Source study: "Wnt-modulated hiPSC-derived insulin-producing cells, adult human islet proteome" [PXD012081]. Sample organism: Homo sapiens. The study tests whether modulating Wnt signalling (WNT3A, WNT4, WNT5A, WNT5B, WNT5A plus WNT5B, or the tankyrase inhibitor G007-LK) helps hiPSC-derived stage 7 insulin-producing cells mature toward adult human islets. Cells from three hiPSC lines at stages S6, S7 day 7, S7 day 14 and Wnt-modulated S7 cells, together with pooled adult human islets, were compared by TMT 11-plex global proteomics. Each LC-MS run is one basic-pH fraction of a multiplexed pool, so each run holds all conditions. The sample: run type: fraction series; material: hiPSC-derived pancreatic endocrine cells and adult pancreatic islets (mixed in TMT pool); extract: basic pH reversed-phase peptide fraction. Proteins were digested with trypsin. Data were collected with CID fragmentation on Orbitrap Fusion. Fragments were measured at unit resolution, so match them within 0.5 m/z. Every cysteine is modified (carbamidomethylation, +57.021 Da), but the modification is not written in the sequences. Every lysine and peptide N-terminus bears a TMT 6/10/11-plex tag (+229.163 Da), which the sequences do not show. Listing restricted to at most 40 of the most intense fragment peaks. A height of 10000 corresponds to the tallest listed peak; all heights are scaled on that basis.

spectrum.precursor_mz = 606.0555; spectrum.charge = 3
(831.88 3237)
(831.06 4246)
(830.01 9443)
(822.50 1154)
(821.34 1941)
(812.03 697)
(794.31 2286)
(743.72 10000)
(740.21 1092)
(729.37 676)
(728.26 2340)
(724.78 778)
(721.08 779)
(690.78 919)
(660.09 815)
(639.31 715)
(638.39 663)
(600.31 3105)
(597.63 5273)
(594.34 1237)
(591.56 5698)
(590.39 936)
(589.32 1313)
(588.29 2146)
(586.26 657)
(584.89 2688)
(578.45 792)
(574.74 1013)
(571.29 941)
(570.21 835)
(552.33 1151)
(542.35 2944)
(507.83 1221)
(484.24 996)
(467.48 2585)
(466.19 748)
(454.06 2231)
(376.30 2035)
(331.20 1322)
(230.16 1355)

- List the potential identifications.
  TPLVNESLKK (probable)

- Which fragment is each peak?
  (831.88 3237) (?)
(831.06 4246) (?)
(830.01 9443) (?)
(822.50 1154) (?)
(821.34 1941) (?)
(812.03 697) (?)
(794.31 2286) (?)
(743.72 10000) (y9 2+)
(740.21 1092) (?)
(729.37 676) (?)
(728.26 2340) (?)
(724.78 778) (?)
(721.08 779) (b9 2+)
(690.78 919) (?)
(660.09 815) (?)
(639.31 715) (?)
(638.39 663) (y7 2+)
(600.31 3105) (p-H2O 3+)
(597.63 5273) (?)
(594.34 1237) (?)
(591.56 5698) (?)
(590.39 936) (?)
(589.32 1313) (?)
(588.29 2146) (?)
(586.26 657) (?)
(584.89 2688) (?)
(578.45 792) (?)
(574.74 1013) (?)
(571.29 941) (?)
(570.21 835) (?)
(552.33 1151) (?)
(542.35 2944) (b8 2+)
(507.83 1221) (?)
(484.24 996) (?)
(467.48 2585) (y4 2+)
(466.19 748) (?)
(454.06 2231) (?)
(376.30 2035) (y1)
(331.20 1322) (b1)
(230.16 1355) (?)

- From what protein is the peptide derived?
  Centrosomal protein 43 (CEP43, O95684), residues 55 to 64.

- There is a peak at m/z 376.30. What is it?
  The identity of the m/z 376.30 peak is y1: the last residue (K), charge 1+.

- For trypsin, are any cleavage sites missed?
  It contains 1, located after K9.

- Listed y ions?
  y1, y4, y7 and y9.